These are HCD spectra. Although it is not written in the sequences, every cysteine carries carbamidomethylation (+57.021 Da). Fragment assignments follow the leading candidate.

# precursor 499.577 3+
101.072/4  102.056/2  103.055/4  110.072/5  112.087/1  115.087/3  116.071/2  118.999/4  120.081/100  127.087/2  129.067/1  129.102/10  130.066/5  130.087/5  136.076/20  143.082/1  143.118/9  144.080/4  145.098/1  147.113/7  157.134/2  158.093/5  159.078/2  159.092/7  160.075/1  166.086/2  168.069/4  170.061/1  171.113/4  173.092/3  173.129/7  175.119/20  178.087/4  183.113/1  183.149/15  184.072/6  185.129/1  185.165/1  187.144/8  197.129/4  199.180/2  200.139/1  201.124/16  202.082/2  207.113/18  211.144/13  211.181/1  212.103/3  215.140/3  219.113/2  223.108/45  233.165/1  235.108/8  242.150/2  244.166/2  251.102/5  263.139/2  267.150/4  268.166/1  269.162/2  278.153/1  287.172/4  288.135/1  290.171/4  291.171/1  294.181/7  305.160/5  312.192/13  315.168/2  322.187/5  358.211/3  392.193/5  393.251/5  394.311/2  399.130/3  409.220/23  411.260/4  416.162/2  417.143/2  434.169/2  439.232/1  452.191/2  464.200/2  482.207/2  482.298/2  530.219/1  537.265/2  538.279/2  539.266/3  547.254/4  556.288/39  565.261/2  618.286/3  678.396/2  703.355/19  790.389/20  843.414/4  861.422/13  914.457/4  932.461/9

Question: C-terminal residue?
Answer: Arginine, symbol R.

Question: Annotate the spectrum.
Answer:
  175.119 y1
  322.187 y2
  409.220 y3
  556.288 y4
  703.355 y5
  790.389 y6
  861.422 y7
  932.461 y8
  251.102 b2
  565.261 b6
  158.093 y1-NH3
  305.160 y2-NH3
  392.193 y3-NH3
  538.279 y4-H2O
  539.266 y4-NH3
  843.414 y7-H2O
  914.457 y8-H2O
  434.169 b5-H2O
  547.254 b6-H2O
  618.286 b7-H2O
  223.108 a2
  537.265 a6
  115.087 int. AA-CO
  143.082 int. AA
  143.118 int. GL-CO
  157.134 int. LA-CO
  159.078 int. AS
  171.113 int. GL
  184.072 int. GSG-H2O
  185.129 int. LA
  202.082 int. GSG
  207.113 int. SF-CO
  235.108 int. SF
  242.150 int. GLA
  315.168 int. GSGL
  112.087 R-NH3 immonium
  120.081 F immonium
  136.076 Y immonium

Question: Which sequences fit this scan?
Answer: SYGSGLAASFFSFR
Posterior probability: 0.99

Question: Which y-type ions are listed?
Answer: y1, y2, y3, y4, y5, y6, y7 and y8.

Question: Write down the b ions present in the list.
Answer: b2 and b6.